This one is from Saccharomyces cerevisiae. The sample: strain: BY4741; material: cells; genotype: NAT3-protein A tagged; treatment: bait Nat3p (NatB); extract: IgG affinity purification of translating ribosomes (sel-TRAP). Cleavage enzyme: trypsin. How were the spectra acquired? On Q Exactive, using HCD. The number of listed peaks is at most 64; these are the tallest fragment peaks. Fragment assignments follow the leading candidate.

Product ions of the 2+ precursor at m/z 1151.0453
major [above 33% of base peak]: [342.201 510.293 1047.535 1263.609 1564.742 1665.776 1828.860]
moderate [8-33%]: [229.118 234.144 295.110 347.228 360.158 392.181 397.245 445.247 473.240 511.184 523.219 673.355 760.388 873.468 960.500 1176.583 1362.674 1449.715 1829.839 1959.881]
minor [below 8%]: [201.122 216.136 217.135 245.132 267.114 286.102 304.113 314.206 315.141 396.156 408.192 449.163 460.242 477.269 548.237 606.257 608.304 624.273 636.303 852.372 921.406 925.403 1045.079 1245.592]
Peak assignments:
201.12 → a2
216.14 → y2-H2O
217.14 → int. IM-CO
229.12 → b2
234.14 → y2
245.13 → int. IM
267.11 → int. MY-CO
286.10 → int. TDS-H2O
295.11 → int. MY
304.11 → int. TDS
314.21 → a3
342.20 → b3
347.23 → y3
360.16 → int. DIM
396.16 → int. MYT
408.19 → int. IMY
445.25 → a4
473.24 → b4
510.29 → y4
511.18 → int. MYTD
523.22 → int. DIMY
636.30 → b5
673.36 → y5
760.39 → y6
852.37 → b7
873.47 → y7
921.41 → b8-H2O
960.50 → y8
1047.54 → y9
1176.58 → y10
1245.59 → y11-H2O
1263.61 → y11
1362.67 → y12
1449.72 → y13
1564.74 → y14
1665.78 → y15
1828.86 → y16
1959.88 → y17
Peptide call: LDIMYTDSVSESSLSYYLSK
Estimated confidence: 99%
PTMs: none | Molecular formula: C102H157N21O37S | Calculated monoisotopic mass: 2300.0770 Da | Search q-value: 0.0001 | Protein match: N-terminal acetyltransferase B complex subunit MDM20 (MDM20, Q12387) | Residues: 305-324 | Organism: Saccharomyces cerevisiae